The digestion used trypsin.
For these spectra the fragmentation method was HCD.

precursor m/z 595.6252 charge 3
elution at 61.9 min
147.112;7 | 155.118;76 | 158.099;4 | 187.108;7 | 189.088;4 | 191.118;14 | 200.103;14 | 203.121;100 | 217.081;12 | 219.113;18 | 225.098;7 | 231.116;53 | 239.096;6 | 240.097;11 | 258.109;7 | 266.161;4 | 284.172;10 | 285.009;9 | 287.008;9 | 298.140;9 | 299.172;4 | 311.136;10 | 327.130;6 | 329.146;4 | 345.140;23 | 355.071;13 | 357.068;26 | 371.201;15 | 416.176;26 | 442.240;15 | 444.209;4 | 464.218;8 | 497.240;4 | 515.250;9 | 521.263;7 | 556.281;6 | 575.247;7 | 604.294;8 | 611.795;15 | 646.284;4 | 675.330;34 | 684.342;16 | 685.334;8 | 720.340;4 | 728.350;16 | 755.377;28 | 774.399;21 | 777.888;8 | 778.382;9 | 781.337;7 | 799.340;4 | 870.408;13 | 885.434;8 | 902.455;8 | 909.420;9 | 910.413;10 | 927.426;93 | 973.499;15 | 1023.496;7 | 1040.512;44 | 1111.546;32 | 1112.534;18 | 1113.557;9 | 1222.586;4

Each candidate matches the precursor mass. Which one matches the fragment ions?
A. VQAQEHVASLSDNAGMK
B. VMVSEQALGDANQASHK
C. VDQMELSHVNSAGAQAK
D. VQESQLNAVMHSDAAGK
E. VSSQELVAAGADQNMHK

Option: B; peptide: VMVSEQALGDANQASHK.

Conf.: 0.99
Fragment matches:
147.112	y1
187.108	internal-VS
189.088	internal-SE-CO
200.103	internal-QA
203.121	a2
217.081	internal-SE
225.098	internal-SH
231.116	b2
240.097	internal-EQ-H2O
258.109	internal-EQ
266.161	y2-H2O
284.172	y2
311.136	internal-EQA-H2O
327.130	internal-SEQ-H2O
329.146	internal-EQA
345.140	internal-SEQ
371.201	y3
416.176	internal-SEQA
442.240	y4
444.209	internal-VSEQ
464.218	y9^2+
556.281	y11^2+
611.795	y12-NH3^2+
684.342	y6
728.350	y14^2+
755.377	y7
777.888	y15^2+
870.408	y8
909.420	y9-H2O
927.426	y9
1023.496	y10-NH3
1040.512	y10
1111.546	y11
1222.586	y12-NH3